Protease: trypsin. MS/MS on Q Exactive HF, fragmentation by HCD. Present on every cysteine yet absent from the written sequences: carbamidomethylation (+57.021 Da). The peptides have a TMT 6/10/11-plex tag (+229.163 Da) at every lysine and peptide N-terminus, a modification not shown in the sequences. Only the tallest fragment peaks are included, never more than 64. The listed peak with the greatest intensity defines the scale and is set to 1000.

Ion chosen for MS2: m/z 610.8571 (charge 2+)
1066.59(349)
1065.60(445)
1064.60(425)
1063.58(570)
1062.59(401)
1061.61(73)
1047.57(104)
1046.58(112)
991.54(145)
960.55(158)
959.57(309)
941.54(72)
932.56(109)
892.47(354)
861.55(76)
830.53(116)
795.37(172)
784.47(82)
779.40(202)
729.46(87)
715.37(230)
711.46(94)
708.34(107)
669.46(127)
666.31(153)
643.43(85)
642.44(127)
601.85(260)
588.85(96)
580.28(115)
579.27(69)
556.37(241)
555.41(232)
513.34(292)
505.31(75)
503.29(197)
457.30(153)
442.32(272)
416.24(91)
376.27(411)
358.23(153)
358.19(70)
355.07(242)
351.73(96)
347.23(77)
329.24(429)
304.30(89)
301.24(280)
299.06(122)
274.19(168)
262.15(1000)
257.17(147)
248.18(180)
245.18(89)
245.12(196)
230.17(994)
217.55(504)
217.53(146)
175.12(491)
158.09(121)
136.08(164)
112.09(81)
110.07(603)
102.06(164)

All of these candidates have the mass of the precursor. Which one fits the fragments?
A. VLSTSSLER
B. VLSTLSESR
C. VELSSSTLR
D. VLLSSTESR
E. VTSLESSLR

Choose D, VLLSSTESR. Totals of matched b and y ions: 6 for A, 9 for B, 4 for C, 14 for D and 4 for E.

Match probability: 0.99
Peak labels: 102.06: E immonium, 112.09: R-NH3 immonium, 158.09: y1-NH3, 175.12: y1, 230.17: whole tag, 245.12: y2-NH3, 262.15: y2, 301.24: a1, 329.24: b1, 442.32: b2, 555.41: b3, 579.27: y5, 601.85: precursor-H2O^2, 642.44: b4, 666.31: y6, 711.46: b5-H2O, 729.46: b5, 779.40: y7, 830.53: b6, 892.47: y8, 941.54: b7-H2O, 959.57: b7, 1046.58: b8
Another precursor seems to contribute: QVVIDNTNPDIQSR, 3+, precursor 610.00. Ions: 457.30: b2, 503.29: y4, 556.37: b3, 669.46: b4, 715.37: y6